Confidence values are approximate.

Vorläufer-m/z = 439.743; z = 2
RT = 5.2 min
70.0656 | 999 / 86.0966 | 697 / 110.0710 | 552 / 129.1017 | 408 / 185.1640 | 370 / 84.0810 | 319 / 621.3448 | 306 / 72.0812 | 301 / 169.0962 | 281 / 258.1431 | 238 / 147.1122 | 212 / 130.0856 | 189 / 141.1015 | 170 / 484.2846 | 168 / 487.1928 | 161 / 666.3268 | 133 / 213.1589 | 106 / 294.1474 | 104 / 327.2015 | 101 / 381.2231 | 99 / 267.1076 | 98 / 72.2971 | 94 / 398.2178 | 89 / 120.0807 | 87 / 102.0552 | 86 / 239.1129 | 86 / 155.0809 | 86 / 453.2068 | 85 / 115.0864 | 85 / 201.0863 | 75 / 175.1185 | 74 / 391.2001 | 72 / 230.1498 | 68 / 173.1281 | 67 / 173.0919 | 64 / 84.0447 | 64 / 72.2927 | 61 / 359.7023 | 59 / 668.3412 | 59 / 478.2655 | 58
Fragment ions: 258.1431 [y3+], 666.3268 [y6+], 213.1589 [b2+], 484.2846 [b4+], 621.3448 [b5+], 359.7023 [b6++], 185.1640 [a2+], 141.1015 [int. PA-CO], 169.0962 [int. PA], 70.0656 [immonium P], 72.0812 [immonium V], 86.0966 [immonium L/I], 110.0710 [immonium H]
Best candidate: LVDRHPAA
Chance of being right: 0.95
Mods: none; Intensity explained: 59%; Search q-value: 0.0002; Source protein: Putative Universal stress protein (NITMOv2_2991, A0A0K2GEL7); Order not fixed by the main ion series: L1-V2, D3-R4

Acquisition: The sample comes from Nitrospira moscoviensis. Cleaved with trypsin. The instrument used was Q Exactive.